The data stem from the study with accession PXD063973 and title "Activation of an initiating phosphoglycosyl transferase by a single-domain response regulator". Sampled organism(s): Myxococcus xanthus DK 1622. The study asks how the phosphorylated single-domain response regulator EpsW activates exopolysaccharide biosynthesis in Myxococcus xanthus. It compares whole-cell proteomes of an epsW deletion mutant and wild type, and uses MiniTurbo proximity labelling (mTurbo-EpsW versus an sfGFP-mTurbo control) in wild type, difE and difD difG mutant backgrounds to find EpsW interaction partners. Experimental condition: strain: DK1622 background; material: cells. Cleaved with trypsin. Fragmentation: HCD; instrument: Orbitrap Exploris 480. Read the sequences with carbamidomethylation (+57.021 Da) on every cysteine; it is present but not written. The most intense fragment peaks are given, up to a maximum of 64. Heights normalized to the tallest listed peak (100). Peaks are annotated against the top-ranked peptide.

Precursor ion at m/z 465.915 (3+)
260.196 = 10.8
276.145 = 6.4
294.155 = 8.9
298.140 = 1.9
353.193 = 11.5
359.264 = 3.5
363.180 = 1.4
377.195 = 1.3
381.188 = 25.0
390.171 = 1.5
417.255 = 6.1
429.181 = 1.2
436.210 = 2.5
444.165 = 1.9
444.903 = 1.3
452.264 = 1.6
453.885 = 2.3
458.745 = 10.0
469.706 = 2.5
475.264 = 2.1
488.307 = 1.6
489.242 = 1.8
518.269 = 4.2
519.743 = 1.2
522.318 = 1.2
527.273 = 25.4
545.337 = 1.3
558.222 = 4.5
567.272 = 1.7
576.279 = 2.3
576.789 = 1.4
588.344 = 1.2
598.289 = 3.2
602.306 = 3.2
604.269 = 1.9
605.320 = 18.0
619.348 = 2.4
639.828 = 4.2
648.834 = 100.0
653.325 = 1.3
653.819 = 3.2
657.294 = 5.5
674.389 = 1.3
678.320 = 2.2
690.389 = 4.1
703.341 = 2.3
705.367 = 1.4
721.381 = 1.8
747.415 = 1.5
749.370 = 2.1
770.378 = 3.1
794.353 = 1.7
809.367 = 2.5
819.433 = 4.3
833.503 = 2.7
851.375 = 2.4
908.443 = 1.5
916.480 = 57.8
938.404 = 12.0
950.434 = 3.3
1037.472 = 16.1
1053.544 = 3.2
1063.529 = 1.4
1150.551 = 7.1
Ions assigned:
mz,ion
260.196,y2 +LK
359.264,y3 +V
488.307,y4 +E
619.348,y5 +M
690.389,y6 +A
819.433,y7 +E
916.480,y8 +P
458.745,y8++
1053.544,y9 +H
527.273,y9++
605.320,y11++ +GV
648.834,y12++ +S
1037.472,b10
518.269,y9-H2O++
639.828,y12-H2O++
294.155,internal GVH
298.140,internal PEA
381.188,internal SGVH
429.181,internal PEAM
558.222,internal PEAME
657.294,internal PEAMEV
Suggested sequence: VSGVHPEAMEVLK
Confidence: 99%
Monoisotopic mass: 1394.7228 Da | Bond coverage: 10 of 12 | Protein match: Sigma-54 dependent DNA-binding reponse regulator Nla6 (nla6, Q1D552) | Location: 340-352 | Measured neutral mass: 1394.723 Da | Stretches of unproven order: G3-V4, L12-K13